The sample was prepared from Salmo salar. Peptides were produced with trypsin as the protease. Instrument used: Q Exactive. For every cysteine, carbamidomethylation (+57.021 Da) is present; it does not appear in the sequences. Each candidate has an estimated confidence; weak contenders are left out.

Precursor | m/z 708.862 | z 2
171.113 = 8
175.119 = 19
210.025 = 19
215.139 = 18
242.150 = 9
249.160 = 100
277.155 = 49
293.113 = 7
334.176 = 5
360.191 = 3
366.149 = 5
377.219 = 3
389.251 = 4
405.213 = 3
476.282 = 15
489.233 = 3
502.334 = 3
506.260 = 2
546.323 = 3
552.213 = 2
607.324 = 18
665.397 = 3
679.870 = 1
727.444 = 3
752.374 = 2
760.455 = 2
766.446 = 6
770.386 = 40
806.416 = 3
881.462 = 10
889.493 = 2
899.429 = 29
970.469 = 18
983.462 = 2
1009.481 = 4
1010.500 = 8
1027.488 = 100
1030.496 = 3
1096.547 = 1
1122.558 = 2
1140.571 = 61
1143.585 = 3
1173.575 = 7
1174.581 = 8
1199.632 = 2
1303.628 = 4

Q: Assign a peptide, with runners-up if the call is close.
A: LYLGAEYMSTIR (secure, 99%)

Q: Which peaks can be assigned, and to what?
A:
175.119  y1
389.251  y3
476.282  y4
607.324  y5
770.386  y6
899.429  y7
970.469  y8
1027.488  y9
1140.571  y10
1303.628  y11
277.155  b2
752.374  y6-18
1009.481  y9-18
1122.558  y10-18
249.160  a2
171.113  internal-LG
215.139  internal-TI
242.150  internal-LGA
293.113  internal-EY
334.176  internal-YLG
405.213  internal-YLGA

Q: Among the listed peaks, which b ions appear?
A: b2.

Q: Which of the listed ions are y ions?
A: y1, y3, y4, y5, y6, y7, y8, y9, y10 and y11.